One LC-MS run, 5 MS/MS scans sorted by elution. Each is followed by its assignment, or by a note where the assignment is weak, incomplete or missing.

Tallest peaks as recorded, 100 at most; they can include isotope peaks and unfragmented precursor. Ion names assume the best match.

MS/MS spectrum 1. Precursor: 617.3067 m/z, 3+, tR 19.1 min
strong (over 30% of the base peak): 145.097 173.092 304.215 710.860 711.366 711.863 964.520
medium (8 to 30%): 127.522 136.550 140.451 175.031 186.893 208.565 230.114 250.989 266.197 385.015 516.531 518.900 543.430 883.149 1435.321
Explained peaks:
964.520 → y9
710.860 → y14(2+)
173.092 → b2 +TA
230.114 → b3 +G
145.097 → a2
711.366 → y14(2+) 13C
711.863 → y14(2+) 13C2
Candidate: TAGAEPSGNTPAQHAAEIK (possible, 60%); else anything else (possible, 40%)

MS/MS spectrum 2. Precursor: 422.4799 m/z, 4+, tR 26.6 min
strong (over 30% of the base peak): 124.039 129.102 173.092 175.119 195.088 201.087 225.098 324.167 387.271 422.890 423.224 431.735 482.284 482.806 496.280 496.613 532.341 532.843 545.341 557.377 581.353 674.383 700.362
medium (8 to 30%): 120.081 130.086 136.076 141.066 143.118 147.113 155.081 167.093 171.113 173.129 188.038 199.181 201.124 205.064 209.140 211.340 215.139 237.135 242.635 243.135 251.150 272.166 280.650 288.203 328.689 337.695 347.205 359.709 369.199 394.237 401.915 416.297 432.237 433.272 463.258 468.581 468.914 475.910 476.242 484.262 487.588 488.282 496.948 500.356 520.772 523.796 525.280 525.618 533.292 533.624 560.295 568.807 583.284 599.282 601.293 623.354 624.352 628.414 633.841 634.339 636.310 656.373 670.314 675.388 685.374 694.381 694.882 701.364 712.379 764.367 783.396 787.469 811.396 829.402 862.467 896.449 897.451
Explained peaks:
147.113 → y1 +K
416.297 → y3 +LR
545.341 → y4 +E
674.383 → y5 +E
337.695 → y5(2+)
787.469 → y6 +L
394.237 → y6(2+)
694.381 → y11(2+)
463.258 → y11(3+)
496.280 → y12(3+) +V
201.087 → b2 +AE
636.310 → b11(2+)
129.102 → y1-H2O
130.086 → y1-NH3
656.373 → y5-H2O
328.689 → y5-H2O(2+)
685.374 → y11-H2O(2+)
525.280 → b5-H2O
173.092 → a2
496.613 → y12(3+) 13C
496.948 → y12(3+) 13C2
675.388 → y5 13C
694.882 → y11(2+) 13C
Candidate: AEVSREVELEELRK (probable, 85%); else anything else (unlikely, 15%)

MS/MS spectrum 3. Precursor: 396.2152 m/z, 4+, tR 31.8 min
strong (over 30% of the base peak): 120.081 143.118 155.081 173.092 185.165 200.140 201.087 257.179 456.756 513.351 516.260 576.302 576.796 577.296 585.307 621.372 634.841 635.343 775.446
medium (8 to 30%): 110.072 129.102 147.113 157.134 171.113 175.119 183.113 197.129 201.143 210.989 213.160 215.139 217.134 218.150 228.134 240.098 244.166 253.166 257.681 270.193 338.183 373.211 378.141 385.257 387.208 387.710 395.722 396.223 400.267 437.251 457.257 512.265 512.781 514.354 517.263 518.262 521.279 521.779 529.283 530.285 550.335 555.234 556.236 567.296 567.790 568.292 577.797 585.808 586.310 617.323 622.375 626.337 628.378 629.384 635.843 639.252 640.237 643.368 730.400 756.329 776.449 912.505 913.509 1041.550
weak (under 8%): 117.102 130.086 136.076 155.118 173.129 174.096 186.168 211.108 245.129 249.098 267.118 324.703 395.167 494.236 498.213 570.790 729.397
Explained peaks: -
Candidate: no peptide assigned

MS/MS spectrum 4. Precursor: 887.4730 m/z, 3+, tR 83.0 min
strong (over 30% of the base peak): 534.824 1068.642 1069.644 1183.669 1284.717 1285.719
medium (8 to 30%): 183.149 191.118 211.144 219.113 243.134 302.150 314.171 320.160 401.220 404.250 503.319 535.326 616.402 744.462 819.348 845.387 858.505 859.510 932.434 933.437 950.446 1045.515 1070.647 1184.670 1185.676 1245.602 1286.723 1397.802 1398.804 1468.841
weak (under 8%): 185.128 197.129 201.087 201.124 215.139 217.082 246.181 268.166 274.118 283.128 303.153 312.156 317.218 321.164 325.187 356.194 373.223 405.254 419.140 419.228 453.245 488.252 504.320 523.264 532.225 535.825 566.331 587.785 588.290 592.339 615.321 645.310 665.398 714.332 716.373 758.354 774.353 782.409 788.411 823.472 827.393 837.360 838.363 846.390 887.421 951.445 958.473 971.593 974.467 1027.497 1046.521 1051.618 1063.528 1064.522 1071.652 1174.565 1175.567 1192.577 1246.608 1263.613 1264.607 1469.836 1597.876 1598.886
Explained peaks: -
Candidate: no reliable match

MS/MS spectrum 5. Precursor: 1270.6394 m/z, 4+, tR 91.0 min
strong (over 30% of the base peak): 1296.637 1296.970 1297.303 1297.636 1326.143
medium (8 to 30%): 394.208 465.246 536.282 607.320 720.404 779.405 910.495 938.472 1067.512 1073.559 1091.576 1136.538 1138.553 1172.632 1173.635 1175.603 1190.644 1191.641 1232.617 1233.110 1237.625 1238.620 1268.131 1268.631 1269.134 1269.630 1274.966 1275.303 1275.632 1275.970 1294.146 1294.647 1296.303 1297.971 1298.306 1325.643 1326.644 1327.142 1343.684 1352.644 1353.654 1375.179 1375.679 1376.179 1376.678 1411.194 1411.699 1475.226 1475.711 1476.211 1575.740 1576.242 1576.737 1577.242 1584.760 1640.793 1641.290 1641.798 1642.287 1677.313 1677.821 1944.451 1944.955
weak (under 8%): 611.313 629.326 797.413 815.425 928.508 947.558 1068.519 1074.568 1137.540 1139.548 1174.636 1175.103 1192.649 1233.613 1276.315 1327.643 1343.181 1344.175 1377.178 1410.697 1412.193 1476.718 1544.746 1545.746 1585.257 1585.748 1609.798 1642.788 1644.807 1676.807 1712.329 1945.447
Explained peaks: -
Candidate: unknown

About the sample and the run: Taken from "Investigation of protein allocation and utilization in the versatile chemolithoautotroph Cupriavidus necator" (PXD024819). The sample is from Cupriavidus necator H16. Proteolytic enzyme: trypsin. MS/MS on Q Exactive HF, fragmentation by HCD.